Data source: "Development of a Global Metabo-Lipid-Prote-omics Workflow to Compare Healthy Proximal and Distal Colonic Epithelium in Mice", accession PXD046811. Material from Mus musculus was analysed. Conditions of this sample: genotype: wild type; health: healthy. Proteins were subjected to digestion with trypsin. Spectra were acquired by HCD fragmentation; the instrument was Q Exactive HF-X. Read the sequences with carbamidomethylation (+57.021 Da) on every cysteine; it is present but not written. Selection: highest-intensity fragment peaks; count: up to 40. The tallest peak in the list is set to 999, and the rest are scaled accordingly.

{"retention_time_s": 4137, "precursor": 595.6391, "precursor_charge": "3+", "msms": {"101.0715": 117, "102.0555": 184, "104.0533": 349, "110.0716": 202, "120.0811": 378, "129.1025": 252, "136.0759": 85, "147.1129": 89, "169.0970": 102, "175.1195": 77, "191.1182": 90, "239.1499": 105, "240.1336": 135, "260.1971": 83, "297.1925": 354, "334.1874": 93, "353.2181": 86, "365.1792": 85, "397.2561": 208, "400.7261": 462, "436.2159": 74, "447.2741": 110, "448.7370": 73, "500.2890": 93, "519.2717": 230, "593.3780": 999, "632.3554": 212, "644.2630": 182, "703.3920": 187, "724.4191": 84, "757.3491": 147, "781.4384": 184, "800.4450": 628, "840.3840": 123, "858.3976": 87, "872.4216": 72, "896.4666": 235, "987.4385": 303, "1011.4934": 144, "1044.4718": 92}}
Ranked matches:
1) QKLFQEDN[Deamidated]GMPVHLK: confident
Monoisotopic mass: 1783.8927 Da | Intensity explained: 65% | Cleavages seen: 8 of 14 | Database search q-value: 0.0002 | Source protein: Cytochrome c oxidase subunit 7A2, mitochondrial (Cox7a2, P48771) | Residues: 32-46 | Species: Mus musculus | Observed mass: 1783.895 Da
Ions assigned: 101.07 a1 | 102.06 E immonium | 104.05 M immonium | 110.07 H immonium | 120.08 b2-H2O(2+) | 129.10 y1-H2O | 147.11 y1 | 239.15 b2-H2O | 240.13 b2-NH3 | 260.20 y2 | 297.19 y5(2+) | 334.19 int PVH | 353.22 b3-NH3 | 397.26 y3 | 436.22 b7-H2O(2+) | 447.27 int PVHL | 448.74 y8(2+) | 500.29 b4-NH3 | 593.38 y5 | 724.42 y6 | 781.44 y7 | 872.42 b7-NH3 | 896.47 y8 | 987.44 b8-NH3 | 1011.49 y9 | 1044.47 b9-NH3